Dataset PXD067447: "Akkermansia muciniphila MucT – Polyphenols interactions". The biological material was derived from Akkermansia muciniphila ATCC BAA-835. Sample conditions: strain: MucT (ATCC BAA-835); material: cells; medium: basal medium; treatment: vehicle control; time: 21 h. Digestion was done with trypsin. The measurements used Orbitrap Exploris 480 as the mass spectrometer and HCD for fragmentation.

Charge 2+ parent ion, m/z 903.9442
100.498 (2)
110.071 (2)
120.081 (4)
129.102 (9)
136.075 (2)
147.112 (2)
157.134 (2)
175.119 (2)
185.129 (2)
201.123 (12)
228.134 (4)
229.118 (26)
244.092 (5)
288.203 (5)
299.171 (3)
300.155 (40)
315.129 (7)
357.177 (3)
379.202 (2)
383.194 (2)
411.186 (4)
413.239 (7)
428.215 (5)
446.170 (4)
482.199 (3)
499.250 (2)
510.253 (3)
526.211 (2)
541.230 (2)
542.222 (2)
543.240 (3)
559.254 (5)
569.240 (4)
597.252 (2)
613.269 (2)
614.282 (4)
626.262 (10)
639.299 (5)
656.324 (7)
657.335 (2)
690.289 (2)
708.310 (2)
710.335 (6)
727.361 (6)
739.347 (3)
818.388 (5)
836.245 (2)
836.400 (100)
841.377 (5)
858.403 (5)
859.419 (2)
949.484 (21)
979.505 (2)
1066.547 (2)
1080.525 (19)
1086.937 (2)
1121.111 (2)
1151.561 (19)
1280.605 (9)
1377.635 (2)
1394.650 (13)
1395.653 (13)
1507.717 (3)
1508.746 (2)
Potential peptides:
1. DLALNEAMIPLGSCTMK (99%)
Modifications: none | Monoisotopic mass: 1805.8726 Da | Share of listed intensity explained: 85% | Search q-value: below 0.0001 | Neutral mass: 1805.874 Da | Residues whose order the peaks leave open: D1-L2, S13-C14, T15-M16
Peak labels:
147.112  y1
379.202  y3
569.240  y5
626.262  y6
739.347  y7
836.400  y8
949.484  y9
1080.525  y10
1151.561  y11
1280.605  y12
1394.650  y13
1507.717  y14
229.118  b2
300.155  b3
413.239  b4
656.324  b6
727.361  b7
858.403  b8
129.102  y1-H2O
818.388  y8-H2O
510.253  b5-NH3
639.299  b6-NH3
710.335  b7-NH3
841.377  b8-NH3
201.123  a2
157.134  internal LA-CO
185.129  internal LA
228.134  internal LN
244.092  internal NE
299.171  internal ALN
315.129  internal NEA
357.177  internal LNE
428.215  internal ALNE
446.170  internal NEAM
559.254  internal PLGSCT
1395.653  y13 iso1